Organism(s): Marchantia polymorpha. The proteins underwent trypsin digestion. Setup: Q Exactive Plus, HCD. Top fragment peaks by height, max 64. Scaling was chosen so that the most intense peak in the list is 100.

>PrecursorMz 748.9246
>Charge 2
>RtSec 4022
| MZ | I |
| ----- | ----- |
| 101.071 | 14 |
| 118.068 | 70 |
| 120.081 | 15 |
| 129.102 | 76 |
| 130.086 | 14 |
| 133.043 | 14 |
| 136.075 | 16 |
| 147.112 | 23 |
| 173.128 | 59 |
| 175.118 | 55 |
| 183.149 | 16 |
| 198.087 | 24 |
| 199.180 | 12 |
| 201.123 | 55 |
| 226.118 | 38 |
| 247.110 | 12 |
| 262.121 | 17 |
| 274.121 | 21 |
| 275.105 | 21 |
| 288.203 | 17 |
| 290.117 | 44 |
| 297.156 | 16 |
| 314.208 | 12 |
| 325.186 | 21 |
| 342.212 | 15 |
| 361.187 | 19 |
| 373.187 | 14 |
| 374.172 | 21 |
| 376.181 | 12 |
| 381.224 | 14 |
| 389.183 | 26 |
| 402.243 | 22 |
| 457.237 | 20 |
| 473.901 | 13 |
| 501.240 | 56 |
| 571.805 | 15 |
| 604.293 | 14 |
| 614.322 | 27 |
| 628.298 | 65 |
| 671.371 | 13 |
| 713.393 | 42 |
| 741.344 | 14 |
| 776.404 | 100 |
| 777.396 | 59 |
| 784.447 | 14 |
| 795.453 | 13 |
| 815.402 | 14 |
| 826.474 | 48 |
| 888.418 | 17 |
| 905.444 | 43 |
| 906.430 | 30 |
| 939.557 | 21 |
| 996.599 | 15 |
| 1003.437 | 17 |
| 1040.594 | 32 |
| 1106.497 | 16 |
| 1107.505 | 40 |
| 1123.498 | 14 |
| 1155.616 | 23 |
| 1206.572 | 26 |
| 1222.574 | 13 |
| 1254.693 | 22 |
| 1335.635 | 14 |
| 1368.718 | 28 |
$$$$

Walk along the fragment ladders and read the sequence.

Precursor (2+) at m/z 748.9246: neutral mass 1495.835 Da.

y series, read from the C-terminus, starting from water plus a proton (19.018):
y1 175.118: +156.100 = R
y? 501.240: +326.122 = possibly Y + Y
y? 614.322: +113.082 = L/I
y? 713.393: +99.071 = V
y? 826.474: +113.081 = L/I
y? 939.557: +113.083 = L/I
y? 1040.594: +101.037 = T
y? 1155.616: +115.022 = D
y? 1254.693: +99.077 = V
y? 1368.718: +114.025 = N
The last y ion falls 128.12 short of MH+, which corresponds to K

The b series goes from the N-terminus, and its starting value is a proton (1.007):
b? 342.212: +341.205 = residues not identified by this step
b? 457.237: +115.025 = D
b? 671.371: +214.134 = maybe L/I + T; order not shown
b? 784.447: +113.076 = L/I
b? 996.599: +212.152 = maybe L/I + V; order not shown

Sequence with mass gaps: KNVDTLLVL[326.122]R. L = Leu or Ile.

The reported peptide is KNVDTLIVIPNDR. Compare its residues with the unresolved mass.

Gap 326.122 -> PND (326.123)
Peptide mass: 1495.836 Da (calculated).

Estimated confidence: 0.99
Ions assigned:
* 501.240 = y4
* 175.118 = y1
* 826.474 = y7
* 713.393 = y6
* 226.118 = b2-NH3
* 1040.594 = y9
* 1368.718 = y12
* 614.322 = y5
* 1155.616 = y10
* 1254.693 = y11
* 325.186 = b3-NH3
* 939.557 = y8
* 457.237 = b4
* 996.599 = b9
* 342.212 = b3
* 784.447 = b7
* 671.371 = b6